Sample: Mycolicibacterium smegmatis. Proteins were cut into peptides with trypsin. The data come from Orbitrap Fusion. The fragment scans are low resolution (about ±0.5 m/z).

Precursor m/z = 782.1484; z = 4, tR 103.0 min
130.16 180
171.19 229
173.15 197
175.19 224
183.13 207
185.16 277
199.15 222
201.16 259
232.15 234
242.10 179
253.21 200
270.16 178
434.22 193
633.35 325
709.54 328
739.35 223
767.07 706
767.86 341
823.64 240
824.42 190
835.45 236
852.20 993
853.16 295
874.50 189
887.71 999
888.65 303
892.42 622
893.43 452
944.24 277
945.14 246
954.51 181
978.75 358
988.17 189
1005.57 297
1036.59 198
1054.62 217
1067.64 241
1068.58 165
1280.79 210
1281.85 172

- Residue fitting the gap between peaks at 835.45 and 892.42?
  The separation is 56.97, consistent with glycine (G) at residue mass 57.02.

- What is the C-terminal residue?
  Arginine, symbol R.

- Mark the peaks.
  175.19	y_1 +R
232.15	y_2 +G
434.22	y_4 +AM
633.35	y_6 +AQ
835.45	y_8 +SD
892.42	y_9 +G
1005.57	y_10 +I
270.16	b_2 +IR
739.35	b_7
1054.62	b_10 +AED
1280.79	b_12 +LL
709.54	b_13++ +H
767.07	b_14++ +D
823.64	b_15++ +I
852.20	b_16++ +G
887.71	b_17++ +A
944.24	b_18++ +I
874.50	y_9-H2O
253.21	b_2-NH3
978.75	b_19-H2O++
1036.59	y_20++ or b_10-H2O
893.43	y_9 isotope
1281.85	b_12 isotope

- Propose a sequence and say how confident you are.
  IRPSTIAAEDLLHDIGAISM[Oxidation]IGSDAQAMGR, 99%